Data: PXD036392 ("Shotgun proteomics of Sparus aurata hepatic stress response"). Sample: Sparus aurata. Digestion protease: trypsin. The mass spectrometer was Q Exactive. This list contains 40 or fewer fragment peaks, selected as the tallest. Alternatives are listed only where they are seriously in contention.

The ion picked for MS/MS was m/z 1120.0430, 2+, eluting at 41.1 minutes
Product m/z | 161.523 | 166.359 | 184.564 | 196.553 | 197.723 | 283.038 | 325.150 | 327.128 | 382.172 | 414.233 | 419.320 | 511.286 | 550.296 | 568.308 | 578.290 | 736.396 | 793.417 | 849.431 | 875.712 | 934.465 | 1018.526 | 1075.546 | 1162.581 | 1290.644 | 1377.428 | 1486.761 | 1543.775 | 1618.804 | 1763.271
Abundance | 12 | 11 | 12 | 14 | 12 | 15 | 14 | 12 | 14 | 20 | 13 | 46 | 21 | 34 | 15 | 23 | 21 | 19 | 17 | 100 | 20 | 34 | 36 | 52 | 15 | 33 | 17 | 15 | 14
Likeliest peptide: GDAGAP(ox)GPGGPVGASGPQGPAGPP(ox)GPK
Chance of being right: 65%
Runners-up: another sequence or form 35%
Observed mass: 2238.071 Da
Explained peaks: 325.15 P(ox)GPG internal; 382.17 P(ox)GPGG internal; 414.23 y4; 511.29 y5; 568.31 y6; 736.40 y8; 793.42 y9; 849.43 y20^2; 934.47 y22^2; 1018.53 y11; 1075.55 y12; 1162.58 y13; 1290.64 y15; 1486.76 y17; 1543.78 y18